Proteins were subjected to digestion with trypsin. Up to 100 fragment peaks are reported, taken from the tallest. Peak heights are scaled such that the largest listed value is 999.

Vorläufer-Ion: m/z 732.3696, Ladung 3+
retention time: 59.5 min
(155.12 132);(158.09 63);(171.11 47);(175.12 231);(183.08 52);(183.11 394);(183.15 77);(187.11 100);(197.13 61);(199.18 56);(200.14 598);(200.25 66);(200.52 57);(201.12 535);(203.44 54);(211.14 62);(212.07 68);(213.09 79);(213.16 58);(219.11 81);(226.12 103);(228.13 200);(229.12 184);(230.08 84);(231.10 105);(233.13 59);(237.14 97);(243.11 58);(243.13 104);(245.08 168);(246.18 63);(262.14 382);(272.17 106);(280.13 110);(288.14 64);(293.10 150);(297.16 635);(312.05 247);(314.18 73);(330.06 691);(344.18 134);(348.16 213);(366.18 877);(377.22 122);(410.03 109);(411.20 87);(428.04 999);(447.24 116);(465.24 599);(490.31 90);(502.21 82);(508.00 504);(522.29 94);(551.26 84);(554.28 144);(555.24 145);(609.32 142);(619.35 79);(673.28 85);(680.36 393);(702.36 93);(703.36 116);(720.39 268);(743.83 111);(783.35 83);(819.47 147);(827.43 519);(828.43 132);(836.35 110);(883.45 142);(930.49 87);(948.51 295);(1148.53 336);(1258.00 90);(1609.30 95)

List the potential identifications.
#1 EVHVPDIGGDEVEVTEIMVK	99%

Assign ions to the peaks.
246.18 = y(2), 377.22 = y(3), 490.31 = y(4), 619.35 = y(5), 720.39 = y(6), 819.47 = y(7), 948.51 = y(8), 229.12 = b(2), 366.18 = b(3), 465.24 = b(4), 233.13 = b(4)++, 1148.53 = b(11), 703.36 = y(6)-NH3, 930.49 = y(8)-H2O, 348.16 = b(3)-H2O, 447.24 = b(4)-H2O, 201.12 = a(2), 228.13 = int(IGG), 230.08 = int(GGD), 344.18 = int(TEI), 555.24 = int(PDIGGD)

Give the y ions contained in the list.
y2, y3, y4, y5, y6, y7 and y8.

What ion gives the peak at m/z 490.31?
The peak at m/z 490.31 belongs to y(4), i.e. the last 4 residues (IMVK), charge 1+.

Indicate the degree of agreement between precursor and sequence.
Calculated m/z: 732.3682; error: +1.9 ppm.